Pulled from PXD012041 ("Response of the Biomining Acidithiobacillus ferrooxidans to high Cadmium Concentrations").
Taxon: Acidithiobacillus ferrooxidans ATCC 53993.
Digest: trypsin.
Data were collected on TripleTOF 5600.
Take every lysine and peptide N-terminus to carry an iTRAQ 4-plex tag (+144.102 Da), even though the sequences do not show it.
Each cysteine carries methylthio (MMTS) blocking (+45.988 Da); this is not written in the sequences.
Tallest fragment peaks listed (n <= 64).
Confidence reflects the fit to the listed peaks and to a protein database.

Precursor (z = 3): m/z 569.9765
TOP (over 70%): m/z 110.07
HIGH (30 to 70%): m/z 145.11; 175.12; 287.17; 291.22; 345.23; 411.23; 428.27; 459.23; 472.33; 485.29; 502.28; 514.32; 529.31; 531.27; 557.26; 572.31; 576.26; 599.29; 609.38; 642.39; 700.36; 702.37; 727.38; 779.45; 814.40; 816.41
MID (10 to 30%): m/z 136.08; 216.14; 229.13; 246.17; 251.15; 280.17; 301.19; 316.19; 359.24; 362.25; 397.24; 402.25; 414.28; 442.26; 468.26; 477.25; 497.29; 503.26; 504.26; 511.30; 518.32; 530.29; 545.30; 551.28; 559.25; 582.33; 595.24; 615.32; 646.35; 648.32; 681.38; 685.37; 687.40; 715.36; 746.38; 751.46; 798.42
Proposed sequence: ISPMENLHITPGVR
Confidence in the match: near certain
Calculated monoisotopic mass: 1706.9260 Da
Error: -10.7 ppm
Intensity explained: 29%
Backbone bonds with an ion: 8 of 13
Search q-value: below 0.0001
From protein: TonB-dependent receptor (DN052_15595, A0A2W1K046)
Protein's organism: Acidithiobacillus ferrooxidans
Neutral mass: 1706.908 Da
Residues whose order the peaks leave open: I1-S2, P3-E5, P11-V13
Peak annotations: 110.07 [immonium H]; 145.11 [whole tag]; 175.12 [y1]; 345.23 [b2]; 411.23 [y4-17]; 414.28 [a3]; 428.27 [y4]; 511.30 [y5-18]; 529.31 [y5]; 642.39 [y6]; 702.37 [b5]; 779.45 [y7]; 816.41 [b6]